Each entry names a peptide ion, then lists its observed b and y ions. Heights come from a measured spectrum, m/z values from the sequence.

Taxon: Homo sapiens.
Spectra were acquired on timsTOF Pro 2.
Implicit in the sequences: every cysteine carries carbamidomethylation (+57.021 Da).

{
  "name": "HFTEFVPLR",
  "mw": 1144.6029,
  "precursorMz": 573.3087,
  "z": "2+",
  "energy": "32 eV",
  "ions": [[285.13, 58.0, "b(2)"], [288.20, 57.4, "y(2)"], [385.26, 29.0, "y(3)"], [386.18, 29.0, "b(3)"], [484.32, 24.9, "y(4)"], [515.22, 27.2, "b(4)"], [631.39, 58.0, "y(5)"], [662.29, 21.3, "b(5)"], [760.44, 51.5, "y(6)"], [761.36, 22.5, "b(6)"], [861.48, 100.0, "y(7)"], [1008.55, 29.0, "y(8)"]]
}

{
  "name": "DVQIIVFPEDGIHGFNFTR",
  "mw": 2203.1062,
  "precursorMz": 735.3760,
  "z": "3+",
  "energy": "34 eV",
  "ions": [[215.10, 16.2, "b(2)"], [343.16, 68.1, "b(3)"], [456.25, 24.5, "b(4)"], [684.35, 22.2, "y(5)"], [732.38, 31.9, "b(13)++"], [741.37, 11.6, "y(6)"], [874.94, 100.0, "y(15)++"], [891.45, 16.2, "b(16)++"], [931.48, 97.7, "y(16)++"], [995.51, 57.9, "y(17)++"]]
}

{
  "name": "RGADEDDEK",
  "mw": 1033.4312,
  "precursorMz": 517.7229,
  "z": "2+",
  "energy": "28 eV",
  "ions": [[276.16, 52.2, "y(2)"], [391.18, 33.7, "y(3)"], [400.19, 100.0, "b(4)"], [644.26, 52.2, "b(6)"], [759.29, 45.7, "b(7)"], [888.33, 38.0, "b(8)"]]
}

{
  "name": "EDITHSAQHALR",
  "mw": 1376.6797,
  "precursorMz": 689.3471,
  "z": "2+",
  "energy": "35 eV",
  "ions": [[245.08, 79.1, "b(2)"], [288.20, 35.5, "y(2)"], [358.16, 61.3, "b(3)"], [359.24, 33.9, "y(3)"], [459.21, 82.3, "b(4)"], [496.30, 40.3, "y(4)"], [596.27, 48.4, "b(5)"], [624.36, 87.1, "y(5)"], [695.39, 38.7, "y(6)"], [782.43, 100.0, "y(7)"], [919.49, 67.7, "y(8)"], [1020.53, 54.8, "y(9)"]]
}

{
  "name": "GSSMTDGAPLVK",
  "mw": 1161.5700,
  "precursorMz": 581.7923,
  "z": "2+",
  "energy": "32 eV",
  "ions": [[232.09, 96.7, "b(3)"], [359.27, 54.1, "y(3)"], [456.32, 18.0, "y(4)"], [584.38, 86.9, "y(6)"], [699.40, 100.0, "y(7)"], [800.45, 36.1, "y(8)"], [931.49, 90.2, "y(9)"]]
}

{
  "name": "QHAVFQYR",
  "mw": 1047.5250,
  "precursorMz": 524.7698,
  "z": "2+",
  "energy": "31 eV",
  "ions": [[266.12, 15.8, "b(2)"], [337.16, 5.4, "b(3)"], [338.18, 26.2, "y(2)"], [436.23, 15.8, "b(4)"], [466.24, 22.8, "y(3)"], [583.30, 5.4, "b(5)"], [613.31, 42.6, "y(4)"], [712.38, 21.3, "y(5)"], [783.41, 100.0, "y(6)"], [920.47, 6.4, "y(7)"]]
}

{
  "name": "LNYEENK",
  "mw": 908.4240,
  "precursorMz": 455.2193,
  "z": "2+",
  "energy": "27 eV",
  "ions": [[261.16, 26.0, "y(2)"], [390.20, 63.3, "y(3)"], [391.20, 13.3, "b(3)"], [519.24, 55.7, "y(4)"], [520.24, 24.7, "b(4)"], [682.30, 94.3, "y(5)"], [763.33, 22.8, "b(6)"], [796.35, 100.0, "y(6)"]]
}

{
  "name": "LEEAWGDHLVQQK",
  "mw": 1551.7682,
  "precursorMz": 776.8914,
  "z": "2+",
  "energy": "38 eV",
  "ions": [[243.13, 45.7, "b(2)"], [275.17, 72.9, "y(2)"], [372.18, 100.0, "b(3)"], [403.23, 61.4, "y(3)"], [443.21, 55.7, "b(4)"], [502.30, 34.3, "y(4)"], [686.31, 14.3, "b(6)"], [752.44, 48.6, "y(6)"], [924.49, 44.3, "y(8)"], [938.40, 34.3, "b(8)"], [1051.48, 40.0, "b(9)"], [1150.55, 32.9, "b(10)"]]
}

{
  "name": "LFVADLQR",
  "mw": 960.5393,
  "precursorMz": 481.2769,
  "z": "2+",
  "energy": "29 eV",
  "ions": [[261.16, 14.4, "b(2)"], [303.18, 17.5, "y(2)"], [360.23, 10.3, "b(3)"], [416.26, 39.7, "y(3)"], [431.27, 10.3, "b(4)"], [531.29, 21.9, "y(4)"], [602.33, 100.0, "y(5)"], [659.38, 10.6, "b(6)"], [701.39, 74.1, "y(6)"], [848.46, 28.8, "y(7)"]]
}